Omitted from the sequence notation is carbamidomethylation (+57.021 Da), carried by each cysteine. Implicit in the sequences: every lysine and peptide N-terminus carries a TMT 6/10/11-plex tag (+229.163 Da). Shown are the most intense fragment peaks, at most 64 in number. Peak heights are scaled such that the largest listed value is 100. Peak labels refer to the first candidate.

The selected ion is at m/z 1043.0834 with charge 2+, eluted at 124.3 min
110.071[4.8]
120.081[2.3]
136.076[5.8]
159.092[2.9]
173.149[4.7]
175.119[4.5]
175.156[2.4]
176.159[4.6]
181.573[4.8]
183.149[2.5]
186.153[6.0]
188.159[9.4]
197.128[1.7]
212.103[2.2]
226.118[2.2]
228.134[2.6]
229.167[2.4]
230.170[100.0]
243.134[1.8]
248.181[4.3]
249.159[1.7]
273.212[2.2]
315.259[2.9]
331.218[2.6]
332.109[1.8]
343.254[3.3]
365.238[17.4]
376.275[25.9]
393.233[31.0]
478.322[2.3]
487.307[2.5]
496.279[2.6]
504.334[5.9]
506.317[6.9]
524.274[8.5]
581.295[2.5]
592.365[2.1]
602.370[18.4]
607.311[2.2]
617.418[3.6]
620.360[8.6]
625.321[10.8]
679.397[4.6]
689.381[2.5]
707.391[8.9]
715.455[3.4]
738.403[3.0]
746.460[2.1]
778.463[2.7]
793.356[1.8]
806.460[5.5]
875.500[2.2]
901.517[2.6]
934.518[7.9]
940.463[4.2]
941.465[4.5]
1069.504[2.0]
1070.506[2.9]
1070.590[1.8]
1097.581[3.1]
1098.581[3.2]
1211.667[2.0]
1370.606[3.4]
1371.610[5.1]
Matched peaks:
| m/z | ion |
|---|---|
| 376.275 | y1 |
| 504.334 | y2 |
| 617.418 | y3 |
| 746.460 | y4 |
| 875.500 | y5 |
| 393.233 | b1 |
| 506.317 | b2 |
| 620.360 | b3 |
| 707.391 | b4 |
| 806.460 | b5 |
| 934.518 | b6 |
| 1097.581 | b7 |
| 487.307 | y2-NH3 |
| 689.381 | b4-H2O |
| 365.238 | a1 |
| 478.322 | a2 |
| 592.365 | a3 |
| 679.397 | a4 |
| 778.463 | a5 |
| 136.076 | imm. Y |
| 230.170 | whole tag |
| 1098.581 | b7 iso1 |
Candidates:
#1 YLNSVQYIEELQK (confident, 99%)
Modifications: only the fixed ones
Error: -1.8 ppm
Intensity explained: 61%
Cleavages seen: 12 of 12
From protein: Ras-specific guanine nucleotide-releasing factor RalGPS2 (Ralgps2, Q9ERD6)
Observed mass: 2084.152 Da

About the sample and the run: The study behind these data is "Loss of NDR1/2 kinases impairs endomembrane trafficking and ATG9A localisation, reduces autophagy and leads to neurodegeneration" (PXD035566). The sample material stems from Mus musculus. Experimental condition: strain: C57BL/6J background; material: hippocampus; time: postnatal day 20; extract: total proteome (phospho-enrichment flow-through), high-pH reversed-phase fraction; tmt mix: 5 control and 5 Ndr1/2 double knockout hippocampi; fraction: high-pH fraction 4. Proteins were cut into peptides with trypsin. Fragmentation: HCD; instrument: Orbitrap Eclipse.